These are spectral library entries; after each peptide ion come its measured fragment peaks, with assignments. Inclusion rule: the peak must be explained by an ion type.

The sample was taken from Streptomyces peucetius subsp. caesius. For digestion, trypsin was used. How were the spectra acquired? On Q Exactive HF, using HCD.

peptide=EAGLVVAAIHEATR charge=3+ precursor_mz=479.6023
  613.306: 100 <y5>
  868.464: 80 <y8>
  143.118: 69 <internal GL-CO>
  307.156: 68 <y5++>
  171.113: 55 <internal GL>
  434.736: 55 <y8++>
  171.149: 54 <internal VV-CO>
  476.247: 51 <y4>
  175.119: 48 <y1>
  173.092: 46 <a2>
  797.427: 45 <y7>
  183.077: 44 <b2-H2O>
  242.150: 41 <internal AGL>
  726.389: 38 <y6>
  270.181: 36 <internal GLV>
  110.072: 34 <imm(H)>
  484.270: 32 <y9++>
  199.146: 31 <internal VV>
  353.182: 29 <b4-H2O>
  347.204: 28 <y3>
  399.218: 27 <y7++>
  363.700: 25 <y6++>
  157.134: 22 <internal AI-CO>
  967.533: 20 <y9>
  102.056: 19 <a1>
  201.088: 14 <b2>
  341.217: 14 <internal AGLV>
  258.109: 11 <b3>
  115.087: 9 <internal AA-CO>
  251.150: 9 <internal IH>
  533.808: 9 <y10++>
  158.092: 9 <y1-NH3>
  143.082: 8 <internal AA>
  185.128: 7 <internal AI>
  267.109: 7 <internal HE>
How sure: 99%

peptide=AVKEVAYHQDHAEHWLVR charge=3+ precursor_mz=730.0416
  175.119: 100 <y1>
  1047.559: 97 <y8>
  881.434: 80 <b8-NH3>
  714.352: 78 <y11++>
  831.396: 77 <y13++>
  710.413: 72 <y5>
  945.471: 69 <y15++>
  910.486: 69 <y7>
  428.251: 69 <b4>
  880.927: 67 <y14++>
  1010.009: 60 <y16++ 13C>
  1162.576: 59 <y9>
  839.449: 57 <y6>
  795.880: 48 <y12++>
  936.448: 46 <y15-H2O++>
  1009.500: 44 <y16++>
  387.270: 42 <y3>
  1290.620: 39 <y10>
  573.350: 38 <y4>
  637.312: 35 <y10-NH3++>
  410.237: 33 <b4-H2O>
  524.279: 29 <y8++>
  301.129: 29 <internal YH>
  171.113: 28 <b2>
  266.125: 26 <internal HQ>
  357.212: 21 <internal VKE>
  1273.607: 21 <y10-NH3>
  1427.704: 20 <y11>
  274.188: 20 <y2>
  158.093: 20 <y1-NH3>
  355.712: 19 <y5++>
  645.818: 19 <y10++>
  339.205: 19 <internal VKE-H2O>
  527.315: 19 <b5>
  455.749: 17 <y7++>
  372.165: 16 <internal AYH>
How sure: 99%

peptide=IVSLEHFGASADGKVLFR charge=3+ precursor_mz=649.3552
  185.165: 100 <a2>
  1120.611: 62 <y11>
  175.119: 54 <y1>
  719.453: 44 <y6>
  867.447: 40 <y16++>
  1267.677: 39 <y12>
  703.379: 33 <y13++ 13C>
  213.160: 31 <b2>
  435.273: 31 <y3>
  534.339: 27 <y4>
  992.553: 24 <y9>
  702.877: 22 <y13++>
  905.516: 20 <y8>
  1063.592: 19 <y10>
  467.225: 19 <internal SLEH>
  322.189: 15 <y2>
How sure: 99%

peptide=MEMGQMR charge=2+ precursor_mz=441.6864
  104.053: 100 <imm(M)>
  622.281: 61 <y5>
  233.096: 58 <a2>
  491.240: 41 <y4>
  175.119: 35 <y1>
  261.090: 33 <b2>
  751.323: 15 <y6>
  84.045: 14 <imm(E-H2O)>
  289.134: 11 <y2-NH3>
  101.071: 10 <imm(Q)>
  102.056: 8 <imm(E)>
  317.129: 8 <internal MGQ>
  306.160: 7 <y2>
  158.093: 7 <y1-NH3>
  112.087: 5 <imm(R-NH3)>
  474.212: 5 <y4-NH3>
  243.080: 4 <b2-H2O>
How sure: 99%

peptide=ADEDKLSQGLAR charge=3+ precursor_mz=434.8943
  631.354: 100 <y6>
  175.119: 89 <y1>
  416.261: 59 <y4>
  744.435: 55 <y7>
  159.077: 50 <a2>
  187.071: 43 <b2>
  246.157: 28 <y2>
  102.056: 23 <imm(E)>
  544.323: 19 <y5>
  494.282: 19 <y9++>
  527.292: 18 <y5-NH3>
  616.322: 16 <y11++>
  158.093: 14 <y1-NH3>
  436.770: 12 <y8++>
  437.267: 12 <y8++ 13C>
  550.299: 12 <y10-NH3++>
  549.806: 12 <y10-H2O++>
  229.129: 12 <y2-NH3>
  359.240: 11 <y3>
  399.236: 11 <y4-NH3>
How sure: 99%

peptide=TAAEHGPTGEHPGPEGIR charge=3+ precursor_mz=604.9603
  725.392: 100 <y7>
  363.201: 40 <y7++>
  951.413: 32 <b10>
  628.338: 29 <y6>
  173.092: 29 <b2>
  652.320: 24 <y13++>
  571.316: 22 <y5>
  145.097: 21 <a2>
  175.119: 19 <y1>
  244.129: 14 <b3>
  345.222: 13 <y3>
  720.856: 12 <y14++>
  286.163: 12 <y5++>
  195.088: 12 <internal HG>
  338.144: 9 <internal AEH>
  544.740: 8 <b11++>
  267.109: 7 <internal EH>
How sure: 99%